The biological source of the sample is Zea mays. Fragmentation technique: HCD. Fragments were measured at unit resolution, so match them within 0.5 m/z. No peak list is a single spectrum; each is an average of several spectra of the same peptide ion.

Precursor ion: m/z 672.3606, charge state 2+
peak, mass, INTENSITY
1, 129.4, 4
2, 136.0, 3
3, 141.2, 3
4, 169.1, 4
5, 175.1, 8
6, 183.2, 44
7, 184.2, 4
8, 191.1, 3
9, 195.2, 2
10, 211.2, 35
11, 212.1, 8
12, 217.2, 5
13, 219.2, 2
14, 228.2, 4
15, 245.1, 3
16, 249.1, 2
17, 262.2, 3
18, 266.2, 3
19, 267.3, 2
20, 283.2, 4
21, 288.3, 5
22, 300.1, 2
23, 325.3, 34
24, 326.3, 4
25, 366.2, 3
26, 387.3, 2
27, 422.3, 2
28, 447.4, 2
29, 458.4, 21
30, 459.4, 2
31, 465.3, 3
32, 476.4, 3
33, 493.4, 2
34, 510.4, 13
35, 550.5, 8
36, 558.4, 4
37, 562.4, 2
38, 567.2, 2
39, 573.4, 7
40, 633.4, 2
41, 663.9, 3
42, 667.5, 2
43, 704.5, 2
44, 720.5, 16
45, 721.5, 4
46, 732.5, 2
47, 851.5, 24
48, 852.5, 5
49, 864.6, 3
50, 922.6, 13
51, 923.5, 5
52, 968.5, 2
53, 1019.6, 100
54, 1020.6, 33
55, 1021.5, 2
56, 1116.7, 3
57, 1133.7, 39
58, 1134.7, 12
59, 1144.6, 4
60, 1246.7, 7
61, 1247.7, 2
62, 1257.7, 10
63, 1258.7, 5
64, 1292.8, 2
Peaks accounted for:
1019.6: y9
183.2: a2
1133.7: y10
211.2: b2
325.3: b3
1020.6: y9 isotope
851.5: y7
458.4: y4
720.5: y6
510.4: y9(2+)
922.6: y8
1134.7: y10 isotope
175.1: y1
573.4: y5
1246.7: y11
852.5: y7 isotope
288.3: y2
923.5: y8 isotope
721.5: y6 isotope
476.4: b5-NH3
1116.7: y10-NH3
465.3: a5
1247.7: y11 isotope
387.3: y3
493.4: b5
459.4: y4 isotope
422.3: b4
Call: PLNPAMFDAVLR
Confidence: 0.99
Mods: none
Chemical formula: C61H98N16O16S
Theoretical neutral mass: 1342.7067 Da
Order taken from the database: none